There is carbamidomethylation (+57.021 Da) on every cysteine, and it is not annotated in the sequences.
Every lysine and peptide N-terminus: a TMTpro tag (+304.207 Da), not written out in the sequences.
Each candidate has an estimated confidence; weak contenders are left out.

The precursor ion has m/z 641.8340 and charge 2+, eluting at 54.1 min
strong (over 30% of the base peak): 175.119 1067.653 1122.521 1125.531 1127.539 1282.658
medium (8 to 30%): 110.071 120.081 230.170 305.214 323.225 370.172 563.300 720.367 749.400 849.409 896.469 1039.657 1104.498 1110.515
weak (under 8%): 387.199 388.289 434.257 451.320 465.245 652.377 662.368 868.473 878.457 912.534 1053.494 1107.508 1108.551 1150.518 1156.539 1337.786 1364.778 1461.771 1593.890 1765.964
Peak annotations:
175.119 y1
387.199 y3
720.367 y6
849.409 y7
434.257 b1
563.300 b2
662.368 b3
749.400 b4
896.469 b5
1108.551 b7
370.172 y3-NH3
878.457 b5-H2O
868.473 a5
1282.658 p
120.081 imm. F
305.214 cleaved tag
Likeliest peptide: EEVSFPDR
Chance of being right: 0.99
Other contenders: n/a
Modifications: only the fixed ones
Molecular formula: C50[13C]7H88N12[15N]2O19
Precursor error: +0.7 ppm
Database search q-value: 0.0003
Protein: Secretogranin-1 (Chgb, O35314)
Residues: 492-499
Organism: Rattus norvegicus

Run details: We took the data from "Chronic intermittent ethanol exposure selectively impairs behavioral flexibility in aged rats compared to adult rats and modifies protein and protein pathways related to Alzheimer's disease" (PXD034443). Sample source (organism): Rattus norvegicus. The sample: material: hippocampus; time: young adult (8 weeks old at start); tmt mix: ethanol gavage and water gavage rats; fraction: 8. Proteolysis was carried out with trypsin. Instrument: Q Exactive HF.